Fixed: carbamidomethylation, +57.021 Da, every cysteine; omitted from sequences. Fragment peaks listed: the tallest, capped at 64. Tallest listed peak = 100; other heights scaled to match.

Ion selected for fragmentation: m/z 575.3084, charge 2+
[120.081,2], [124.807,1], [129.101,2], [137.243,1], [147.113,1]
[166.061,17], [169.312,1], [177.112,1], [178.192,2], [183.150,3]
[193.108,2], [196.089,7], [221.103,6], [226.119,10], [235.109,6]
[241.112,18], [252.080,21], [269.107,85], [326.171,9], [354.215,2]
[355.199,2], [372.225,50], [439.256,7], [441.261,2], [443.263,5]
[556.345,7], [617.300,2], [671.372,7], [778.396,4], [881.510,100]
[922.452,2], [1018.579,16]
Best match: MHPIDLAPQK (prob. 0.99)
Modified residues: none
Precursor error: +0.9 ppm
Explained intensity: 82%
Backbone bonds with an ion: 7 of 9
Observed mass: 1148.602 Da
Order not shown by the fragments: P3-I4, P8-Q9
Peak identities:
y1-H2O	129.101
y1	147.113
internal-PQ	226.119
a2	241.112
b2	269.107
internal-PID	326.171
y3-H2O	354.215
y3-NH3	355.199
y3	372.225
internal-PIDL	439.256
y8++	441.261
y4	443.263
y5	556.345
y6	671.372
b7	778.396
y8	881.510
y9	1018.579

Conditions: The study covers Spodoptera frugiperda and Trichoplusia ni. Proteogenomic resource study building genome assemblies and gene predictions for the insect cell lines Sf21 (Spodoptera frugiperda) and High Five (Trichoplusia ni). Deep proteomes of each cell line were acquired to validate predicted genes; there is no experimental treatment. The proteins were cleaved with trypsin. Peaks come from MaxQuant's processed lists, in which most multiply charged fragments are given as 1+.